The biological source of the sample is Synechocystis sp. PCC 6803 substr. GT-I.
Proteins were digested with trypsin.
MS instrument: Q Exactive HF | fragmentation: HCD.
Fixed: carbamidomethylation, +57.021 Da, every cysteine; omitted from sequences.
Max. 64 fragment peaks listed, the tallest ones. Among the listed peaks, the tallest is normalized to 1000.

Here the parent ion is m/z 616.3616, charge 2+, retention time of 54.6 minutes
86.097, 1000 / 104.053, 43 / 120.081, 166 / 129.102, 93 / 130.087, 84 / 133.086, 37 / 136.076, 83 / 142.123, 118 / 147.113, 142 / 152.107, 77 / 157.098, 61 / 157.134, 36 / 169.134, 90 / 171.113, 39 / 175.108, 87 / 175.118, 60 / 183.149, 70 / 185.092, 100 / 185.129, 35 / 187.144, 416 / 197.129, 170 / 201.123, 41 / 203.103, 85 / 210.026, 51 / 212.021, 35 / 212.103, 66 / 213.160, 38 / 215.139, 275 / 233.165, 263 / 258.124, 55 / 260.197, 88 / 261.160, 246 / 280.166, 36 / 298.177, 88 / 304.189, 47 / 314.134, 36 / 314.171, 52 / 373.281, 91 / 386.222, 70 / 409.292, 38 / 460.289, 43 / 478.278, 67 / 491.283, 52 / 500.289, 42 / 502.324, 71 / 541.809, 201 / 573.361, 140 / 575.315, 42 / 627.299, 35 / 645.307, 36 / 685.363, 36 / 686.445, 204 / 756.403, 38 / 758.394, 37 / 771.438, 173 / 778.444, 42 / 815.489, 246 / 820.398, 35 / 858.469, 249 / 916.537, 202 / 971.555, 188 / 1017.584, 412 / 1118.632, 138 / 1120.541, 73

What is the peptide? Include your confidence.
{"LTTTELAELLK": "firm, 99%"}

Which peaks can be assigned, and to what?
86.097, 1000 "immonium L/I" / 104.053, 43 "unassigned" / 120.081, 166 "unassigned" / 129.102, 93 "y1-H2O" / 130.087, 84 "y1-NH3" / 133.086, 37 "unassigned" / 136.076, 83 "unassigned" / 142.123, 118 "unassigned" / 147.113, 142 "y1" / 152.107, 77 "unassigned" / 157.098, 61 "unassigned" / 157.134, 36 "LA-CO internal" / 169.134, 90 "unassigned" / 171.113, 39 "unassigned" / 175.108, 87 "TT-CO internal" / 175.118, 60 "unassigned" / 183.149, 70 "unassigned" / 185.092, 100 "TT-H2O internal" / 185.129, 35 "LA internal" / 187.144, 416 "a2" / 197.129, 170 "b2-H2O" / 201.123, 41 "unassigned" / 203.103, 85 "TT internal" / 210.026, 51 "unassigned" / 212.021, 35 "unassigned" / 212.103, 66 "unassigned" / 213.160, 38 "unassigned" / 215.139, 275 "b2" / 233.165, 263 "unassigned" / 258.124, 55 "unassigned" / 260.197, 88 "y2" / 261.160, 246 "unassigned" / 280.166, 36 "unassigned" / 298.177, 88 "b3-H2O" / 304.189, 47 "unassigned" / 314.134, 36 "unassigned" / 314.171, 52 "ELA internal" / 373.281, 91 "y3" / 386.222, 70 "unassigned" / 409.292, 38 "unassigned" / 460.289, 43 "unassigned" / 478.278, 67 "unassigned" / 491.283, 52 "unassigned" / 500.289, 42 "y9-H2O^2" / 502.324, 71 "y4" / 541.809, 201 "unassigned" / 573.361, 140 "y5" / 575.315, 42 "unassigned" / 627.299, 35 "unassigned" / 645.307, 36 "unassigned" / 685.363, 36 "unassigned" / 686.445, 204 "y6" / 756.403, 38 "unassigned" / 758.394, 37 "unassigned" / 771.438, 173 "unassigned" / 778.444, 42 "unassigned" / 815.489, 246 "y7" / 820.398, 35 "unassigned" / 858.469, 249 "unassigned" / 916.537, 202 "y8" / 971.555, 188 "unassigned" / 1017.584, 412 "y9" / 1118.632, 138 "y10" / 1120.541, 73 "unassigned"

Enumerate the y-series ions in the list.
y1, y2, y3, y4, y5, y6, y7, y8, y9 and y10.

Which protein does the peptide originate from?
Uncharacterized protein (slr7054, Q6ZEE4), residues 129 to 139.